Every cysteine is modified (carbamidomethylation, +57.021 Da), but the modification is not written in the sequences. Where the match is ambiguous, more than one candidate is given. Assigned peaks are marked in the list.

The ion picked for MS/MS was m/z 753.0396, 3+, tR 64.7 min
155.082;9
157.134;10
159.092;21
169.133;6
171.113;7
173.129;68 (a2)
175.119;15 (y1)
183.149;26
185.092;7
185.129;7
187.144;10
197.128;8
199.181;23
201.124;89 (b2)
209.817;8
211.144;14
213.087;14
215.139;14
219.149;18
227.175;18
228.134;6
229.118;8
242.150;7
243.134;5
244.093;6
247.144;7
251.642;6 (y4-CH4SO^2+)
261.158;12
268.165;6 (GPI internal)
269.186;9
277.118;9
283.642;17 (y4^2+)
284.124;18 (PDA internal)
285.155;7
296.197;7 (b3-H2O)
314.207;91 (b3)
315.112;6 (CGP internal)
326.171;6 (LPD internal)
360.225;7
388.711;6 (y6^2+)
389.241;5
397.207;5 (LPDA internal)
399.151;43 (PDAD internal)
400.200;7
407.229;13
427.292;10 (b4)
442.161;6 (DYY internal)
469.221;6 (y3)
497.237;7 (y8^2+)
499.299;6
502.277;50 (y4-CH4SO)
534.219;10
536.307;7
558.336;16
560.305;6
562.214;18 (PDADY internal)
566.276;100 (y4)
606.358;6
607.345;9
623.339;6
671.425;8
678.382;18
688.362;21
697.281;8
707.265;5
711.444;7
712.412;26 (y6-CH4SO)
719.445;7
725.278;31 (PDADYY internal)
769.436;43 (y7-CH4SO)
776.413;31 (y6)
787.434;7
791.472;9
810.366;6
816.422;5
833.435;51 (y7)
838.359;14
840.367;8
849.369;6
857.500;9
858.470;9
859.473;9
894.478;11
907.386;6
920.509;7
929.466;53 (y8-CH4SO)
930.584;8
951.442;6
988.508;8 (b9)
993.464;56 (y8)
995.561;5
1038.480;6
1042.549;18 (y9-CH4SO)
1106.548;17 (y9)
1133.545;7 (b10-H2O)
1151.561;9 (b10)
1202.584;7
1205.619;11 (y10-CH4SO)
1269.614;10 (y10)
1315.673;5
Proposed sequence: SILLPDADYYICGPIPFM(ox)R
Reliability: confident
Mods: oxidation on M18
Monoisotopic mass: 2256.0959 Da
Precursor mass error: +0.5 ppm
Share of listed intensity explained: 61%
Source protein: Flavohemoprotein (hmp, P39662)
Location: 357-375
Protein's organism: Cupriavidus necator
Order not shown by the fragments: S1-I2, P5-Y9, P14-I15, F17-M18

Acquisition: The sample analysed here came from Cupriavidus necator H16. Sample conditions: strain: H16 (DSM 428); genome: GCA_000009285.2; material: whole cells; setting: chemostat steady state; medium: minimal medium, ammonium limitation (fructose carbon source); dilution rate: 0.20 per hour. Digestion enzyme: trypsin. Fragmentation was carried out by HCD, with Q Exactive HF as the instrument.